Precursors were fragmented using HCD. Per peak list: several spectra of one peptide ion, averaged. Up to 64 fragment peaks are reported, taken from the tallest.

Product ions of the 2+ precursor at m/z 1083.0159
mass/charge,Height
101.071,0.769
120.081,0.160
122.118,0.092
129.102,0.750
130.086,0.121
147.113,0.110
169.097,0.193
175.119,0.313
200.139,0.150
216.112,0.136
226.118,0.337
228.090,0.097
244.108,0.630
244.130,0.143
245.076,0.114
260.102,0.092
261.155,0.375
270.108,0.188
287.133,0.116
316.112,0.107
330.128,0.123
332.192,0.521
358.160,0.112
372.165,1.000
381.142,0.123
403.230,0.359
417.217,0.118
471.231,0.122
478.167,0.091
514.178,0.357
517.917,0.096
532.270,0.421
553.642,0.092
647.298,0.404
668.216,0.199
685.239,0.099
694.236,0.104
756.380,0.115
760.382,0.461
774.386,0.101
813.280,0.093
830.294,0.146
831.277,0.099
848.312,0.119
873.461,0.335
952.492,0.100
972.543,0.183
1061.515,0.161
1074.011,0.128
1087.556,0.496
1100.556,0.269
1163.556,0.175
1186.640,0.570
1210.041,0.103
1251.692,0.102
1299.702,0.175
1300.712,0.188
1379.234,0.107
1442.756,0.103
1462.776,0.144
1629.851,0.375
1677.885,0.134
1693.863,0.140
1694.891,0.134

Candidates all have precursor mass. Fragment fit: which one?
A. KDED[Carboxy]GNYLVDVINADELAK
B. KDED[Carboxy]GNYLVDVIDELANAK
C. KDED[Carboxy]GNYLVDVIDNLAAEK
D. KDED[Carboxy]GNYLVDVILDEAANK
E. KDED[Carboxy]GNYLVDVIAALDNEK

Choice D, KDED[Carboxy]GNYLVDVILDEAANK. Count the b and y ions that match: 9 for A, 11 for B, 9 for C, 14 for D and 10 for E.

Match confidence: 99%
Labelled peaks:
129.10 y1-H2O
1186.64 y11
332.19 y3
1087.56 y10
760.38 y7
532.27 y5
647.30 y6
261.16 y2
403.23 y4
514.18 b4-H2O
226.12 b2-H2O
873.46 y8
1300.71 y12 isotope
972.54 y9
1299.70 y12
1462.78 y13
244.13 b2
1074.01 precursor-H2O^2
130.09 y1-NH3
848.31 b7-H2O
245.08 internal-DE
358.16 internal-LDE
147.11 y1
316.11 internal-DEA
685.24 b6-H2O